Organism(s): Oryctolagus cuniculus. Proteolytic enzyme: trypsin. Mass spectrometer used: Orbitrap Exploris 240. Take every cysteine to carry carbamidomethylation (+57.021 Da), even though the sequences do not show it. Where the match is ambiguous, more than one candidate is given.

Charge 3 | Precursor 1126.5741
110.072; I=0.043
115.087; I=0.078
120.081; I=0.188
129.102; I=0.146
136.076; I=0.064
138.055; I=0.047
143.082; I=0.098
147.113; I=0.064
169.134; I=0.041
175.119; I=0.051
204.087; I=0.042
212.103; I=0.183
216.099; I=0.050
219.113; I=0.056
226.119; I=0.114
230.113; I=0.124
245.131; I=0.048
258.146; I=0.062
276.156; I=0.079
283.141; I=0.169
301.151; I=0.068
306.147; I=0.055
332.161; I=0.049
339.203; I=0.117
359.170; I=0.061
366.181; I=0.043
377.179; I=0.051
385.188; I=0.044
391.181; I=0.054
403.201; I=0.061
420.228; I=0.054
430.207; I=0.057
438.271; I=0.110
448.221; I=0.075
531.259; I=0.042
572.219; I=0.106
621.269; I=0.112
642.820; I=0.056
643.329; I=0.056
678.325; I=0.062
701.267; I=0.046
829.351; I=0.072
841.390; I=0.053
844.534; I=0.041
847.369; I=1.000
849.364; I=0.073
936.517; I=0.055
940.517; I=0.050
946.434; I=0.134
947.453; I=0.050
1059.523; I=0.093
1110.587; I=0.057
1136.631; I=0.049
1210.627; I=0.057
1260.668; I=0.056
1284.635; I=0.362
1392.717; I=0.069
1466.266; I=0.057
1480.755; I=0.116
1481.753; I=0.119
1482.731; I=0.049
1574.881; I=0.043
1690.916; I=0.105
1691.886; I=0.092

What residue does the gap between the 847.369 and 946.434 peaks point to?
A residue mass of 99.068, that of valine (V), matches the observed gap of 99.065.

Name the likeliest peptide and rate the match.
AASAFFTYVSLSQEGKPLPVPQLVPETEDEK (99%)

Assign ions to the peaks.
115.087 → a2
120.081 → immonium F
129.102 → y1-H2O
136.076 → immonium Y
143.082 → b2
147.113 → y1
212.103 → b3-H2O
216.099 → internal-SQ
219.113 → internal-AF
226.119 → internal-PQ
230.113 → b3
258.146 → y2-H2O
276.156 → y2
283.141 → b4-H2O
301.151 → b4
306.147 → internal-SAF
339.203 → internal-PQL
366.181 → internal-AFF
377.179 → internal-ASAF
391.181 → y3
420.228 → a5
430.207 → b5-H2O
438.271 → internal-VPQL
448.221 → b5
572.219 → internal-PETED
621.269 → y5
642.820 → y11^2
678.325 → b7-H2O
701.267 → internal-PETEDE
829.351 → y7-H2O
841.390 → b8-H2O
847.369 → y7
946.434 → y8
1059.523 → y9
1210.627 → y22^2
1284.635 → y11
1480.755 → y13
1481.753 → y13 13C

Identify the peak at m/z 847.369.
m/z 847.369 is y7: the last 7 residues (PETEDEK), charge 1+.

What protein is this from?
Cytosolic acyl coenzyme A thioester hydrolase (ACOT7, U3KNW1), residues 318 to 348.

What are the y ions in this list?
y1, y2, y3, y5, y7, y8, y9, y11, y13 and y22.